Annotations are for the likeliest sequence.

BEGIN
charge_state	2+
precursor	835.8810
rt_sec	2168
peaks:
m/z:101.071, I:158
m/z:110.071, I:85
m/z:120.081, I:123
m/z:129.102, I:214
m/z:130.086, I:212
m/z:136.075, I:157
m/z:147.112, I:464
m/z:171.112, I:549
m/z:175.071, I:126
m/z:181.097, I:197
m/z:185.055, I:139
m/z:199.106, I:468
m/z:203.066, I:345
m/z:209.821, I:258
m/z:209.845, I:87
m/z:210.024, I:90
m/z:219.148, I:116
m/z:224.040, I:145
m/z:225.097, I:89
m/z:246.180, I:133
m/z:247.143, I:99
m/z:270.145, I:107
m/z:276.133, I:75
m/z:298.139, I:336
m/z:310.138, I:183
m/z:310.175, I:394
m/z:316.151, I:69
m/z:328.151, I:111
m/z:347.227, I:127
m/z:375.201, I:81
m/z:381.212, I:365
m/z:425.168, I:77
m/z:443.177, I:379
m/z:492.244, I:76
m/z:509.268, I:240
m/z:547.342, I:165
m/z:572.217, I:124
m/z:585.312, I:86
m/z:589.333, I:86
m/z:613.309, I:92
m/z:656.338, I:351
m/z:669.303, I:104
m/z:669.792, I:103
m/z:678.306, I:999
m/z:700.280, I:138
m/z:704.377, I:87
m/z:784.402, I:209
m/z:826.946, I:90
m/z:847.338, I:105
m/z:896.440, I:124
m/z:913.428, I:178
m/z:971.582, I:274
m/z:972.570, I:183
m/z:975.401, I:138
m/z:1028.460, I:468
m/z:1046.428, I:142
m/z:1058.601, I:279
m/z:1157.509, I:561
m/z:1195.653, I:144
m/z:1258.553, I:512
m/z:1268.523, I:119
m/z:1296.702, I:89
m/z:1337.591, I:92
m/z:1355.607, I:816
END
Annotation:
147.11: y1
310.18: y2
381.21: y3
509.27: y4
656.34: y5
784.40: y6
1028.46: y8
1157.51: y9
1258.55: y10
1355.61: y11
678.31: y11++
203.07: b2
316.15: b3
129.10: y1-H2O
130.09: y1-NH3
492.24: y4-NH3
1337.59: y11-H2O
669.30: y11-H2O++
669.79: y11-NH3++
185.06: b2-H2O
298.14: b3-H2O
175.07: a2
171.11: int. PT-CO
181.10: int. PT-H2O
199.11: int. PT
276.13: int. QF
310.14: int. PTE-H2O
328.15: int. PTE
443.18: int. PTED
572.22: int. PTEDE
700.28: int. PTEDEQ
101.07: imm Q
120.08: imm F
136.08: imm Y
Best hit: DSLPTEDEQFQAYK (secure)
Mods: none
Chemical formula: C73H107N17O28
Mass error: +0.2 ppm
Likely interfering peptide: VFQTHSPVIDSITVK [z=2] - y2 246.18, b2 247.14, y3 347.23, b3 375.20, y5 547.34, b5 613.31, y10 1058.60

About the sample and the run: Digestion of the proteins employed trypsin. The measurements were made on Q Exactive HF.